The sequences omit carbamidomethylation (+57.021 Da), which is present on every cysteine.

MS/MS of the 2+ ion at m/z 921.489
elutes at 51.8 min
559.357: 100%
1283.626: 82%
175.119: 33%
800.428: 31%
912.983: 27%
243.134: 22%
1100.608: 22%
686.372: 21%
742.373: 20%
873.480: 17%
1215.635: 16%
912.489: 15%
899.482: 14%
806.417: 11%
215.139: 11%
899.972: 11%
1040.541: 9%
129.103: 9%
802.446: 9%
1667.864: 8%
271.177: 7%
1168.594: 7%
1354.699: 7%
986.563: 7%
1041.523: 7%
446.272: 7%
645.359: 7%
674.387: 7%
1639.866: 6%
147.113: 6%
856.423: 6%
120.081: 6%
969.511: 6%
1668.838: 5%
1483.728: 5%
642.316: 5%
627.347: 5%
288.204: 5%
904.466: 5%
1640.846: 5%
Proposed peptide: LEVERDNLAQDLGTLR
Confidence: 99%
Also possible: none in contention
Mods: none; Chemical formula: C77H132N24O28; Explained intensity: 85%; Bond coverage: 12 of 15; From protein: Glial fibrillary acidic protein (GFAP, A0A5F9CMJ0); Location: 137-152; Taxon: Oryctolagus cuniculus; Order taken from the database: L1-E2, V3-E4, G13-T14
Ions assigned: {"175.119": "y1", "288.204": "y2", "446.272": "y4", "559.357": "y5", "674.387": "y6", "802.446": "y7", "873.480": "y8", "986.563": "y9", "1100.608": "y10", "1215.635": "y11", "686.372": "y12++", "800.428": "y14++", "243.134": "b2", "627.347": "b5", "742.373": "b6", "856.423": "b7", "969.511": "b8", "1040.541": "b9", "1168.594": "b10", "1283.626": "b11", "642.316": "b11++", "1667.864": "b15", "271.177": "y2-NH3", "1354.699": "y12-NH3", "215.139": "a2", "1639.866": "a15", "912.489": "p-H2O++", "912.983": "p-NH3++"}

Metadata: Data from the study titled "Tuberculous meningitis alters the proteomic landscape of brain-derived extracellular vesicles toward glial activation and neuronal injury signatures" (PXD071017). The origin of the sample is Oryctolagus cuniculus. Experimental condition: material: brain-derived extracellular vesicles. Proteolysis was carried out with trypsin. For these measurements the instrument was Orbitrap Exploris 240.